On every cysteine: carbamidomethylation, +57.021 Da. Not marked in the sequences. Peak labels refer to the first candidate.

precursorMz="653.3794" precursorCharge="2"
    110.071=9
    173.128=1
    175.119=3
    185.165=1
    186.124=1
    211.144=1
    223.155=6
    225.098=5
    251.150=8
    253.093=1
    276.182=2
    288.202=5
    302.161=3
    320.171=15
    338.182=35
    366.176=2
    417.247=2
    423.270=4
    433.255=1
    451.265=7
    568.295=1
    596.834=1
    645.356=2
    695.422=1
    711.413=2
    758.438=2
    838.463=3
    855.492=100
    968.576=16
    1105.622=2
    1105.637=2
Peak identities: 855.492 y7 | 338.182 b3 | 968.576 y8 | 320.171 b3-H2O | 110.071 immonium H | 251.150 internal HL | 451.265 b4 | 223.155 internal HL-CO | 288.202 y2 | 225.098 internal SH | 423.270 a4 | 175.119 y1 | 838.463 y7-NH3 | 1105.637 y9 | 758.438 y6 | 645.356 y5 | 417.247 y3 | 211.144 internal LP | 568.295 internal PLVEE | 596.834 y10^2 | 433.255 b4-H2O | 173.128 a2
Candidates:
#1 ISHLPLVEELR (prob. 99%)
PTMs: none; Error: -0.8 ppm; Bonds covered: 9 of 10; Neutral mass: 1304.744 Da; Residues whose order the peaks leave open: V7-E8

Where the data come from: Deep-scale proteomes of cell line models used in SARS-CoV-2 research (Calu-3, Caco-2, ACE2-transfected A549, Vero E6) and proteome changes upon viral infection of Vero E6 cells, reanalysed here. Digest: trypsin. Mass spectrometer used: Orbitrap Fusion Lumos.